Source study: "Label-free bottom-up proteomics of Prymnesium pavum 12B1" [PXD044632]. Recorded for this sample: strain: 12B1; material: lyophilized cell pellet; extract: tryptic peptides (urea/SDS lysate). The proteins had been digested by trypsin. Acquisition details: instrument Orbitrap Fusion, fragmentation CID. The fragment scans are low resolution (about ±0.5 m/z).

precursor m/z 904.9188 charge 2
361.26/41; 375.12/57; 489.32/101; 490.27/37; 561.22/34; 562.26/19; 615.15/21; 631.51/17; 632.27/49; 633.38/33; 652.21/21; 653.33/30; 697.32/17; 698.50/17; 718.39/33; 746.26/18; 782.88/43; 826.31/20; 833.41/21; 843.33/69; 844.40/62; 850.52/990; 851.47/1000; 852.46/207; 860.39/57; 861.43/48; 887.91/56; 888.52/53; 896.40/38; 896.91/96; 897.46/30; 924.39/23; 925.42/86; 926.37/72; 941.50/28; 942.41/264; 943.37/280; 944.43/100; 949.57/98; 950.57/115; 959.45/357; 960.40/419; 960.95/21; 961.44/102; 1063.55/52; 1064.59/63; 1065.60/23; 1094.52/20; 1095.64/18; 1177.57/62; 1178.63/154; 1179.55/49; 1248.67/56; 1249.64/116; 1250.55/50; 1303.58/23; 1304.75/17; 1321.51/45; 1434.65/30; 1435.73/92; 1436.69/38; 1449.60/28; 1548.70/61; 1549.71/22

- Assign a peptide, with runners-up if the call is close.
  NMEWANNVPTYQVSR
Probability: 99%

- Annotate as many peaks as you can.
  - y_7, 850.52
- b_8, 959.45
- b_8-NH3, 942.41
- y_4, 489.32
- y_8, 949.57
- b_7-NH3, 843.33
- y_10, 1177.57
- b_7, 860.39
- b_3, 375.12
- y_11, 1248.67
- y_9, 1063.55
- b_5, 632.27
- y_3, 361.26
- y_4 M+1, 490.27
- b_4, 561.22
- y_12, 1434.65
- b_8-H2O, 941.50
- b_11-NH3, 1303.58
- y_7-NH3, 833.41
- b_5-NH3, 615.15
- b_6, 746.26
- b_11-NH3 M+1, 1304.75

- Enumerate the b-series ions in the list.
  b3, b4, b5, b6, b7 and b8.

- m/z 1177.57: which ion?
  The identity of the m/z 1177.57 peak is y_10: the last 10 residues (NNVPTYQVSR), charge 1+.

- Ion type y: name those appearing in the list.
  y3, y4, y7, y8, y9, y10, y11 and y12.

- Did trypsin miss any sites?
  Missed cleavages: none.